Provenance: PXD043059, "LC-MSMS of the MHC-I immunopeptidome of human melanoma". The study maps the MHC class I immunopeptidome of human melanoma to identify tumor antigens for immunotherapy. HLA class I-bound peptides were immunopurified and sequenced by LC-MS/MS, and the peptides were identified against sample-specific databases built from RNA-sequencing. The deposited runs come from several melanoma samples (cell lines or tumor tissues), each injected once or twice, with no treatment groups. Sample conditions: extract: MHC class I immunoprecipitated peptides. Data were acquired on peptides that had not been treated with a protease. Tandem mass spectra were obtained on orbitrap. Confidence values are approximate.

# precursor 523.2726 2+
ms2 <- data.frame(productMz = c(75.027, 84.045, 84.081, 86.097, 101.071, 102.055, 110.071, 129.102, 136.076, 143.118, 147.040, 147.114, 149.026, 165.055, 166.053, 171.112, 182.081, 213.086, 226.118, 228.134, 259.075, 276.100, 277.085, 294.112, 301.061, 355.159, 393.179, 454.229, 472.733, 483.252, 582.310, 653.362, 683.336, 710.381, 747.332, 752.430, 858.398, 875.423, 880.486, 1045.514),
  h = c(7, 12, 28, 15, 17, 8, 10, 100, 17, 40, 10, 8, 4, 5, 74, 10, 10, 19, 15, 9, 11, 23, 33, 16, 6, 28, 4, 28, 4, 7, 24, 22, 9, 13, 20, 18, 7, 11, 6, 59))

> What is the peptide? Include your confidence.
#1 AVKPQEVQM(+15.99) (confidence 99%)

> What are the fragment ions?
166.053	y1
143.118	a2
277.085	y2-NH3
454.229	int(PQEV)
355.159	int(PQE)
84.081	imm(K-NH3)
276.100	y2-H2O
653.362	b6
747.332	y6
752.430	b7
101.071	imm(Q)
294.112	y2
84.045	imm(E-H2O)
875.423	y7
171.112	b2
683.336	y6-CH4SO
102.055	imm(E)
858.398	y7-NH3
483.252	int(KPQE)
880.486	b8
393.179	y3

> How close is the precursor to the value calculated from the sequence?
theoretical_mz=523.2710; error=+3.1 ppm.

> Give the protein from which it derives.
Cation-independent mannose-6-phosphate receptor (IGF2R, P11717), residues 2126 to 2134.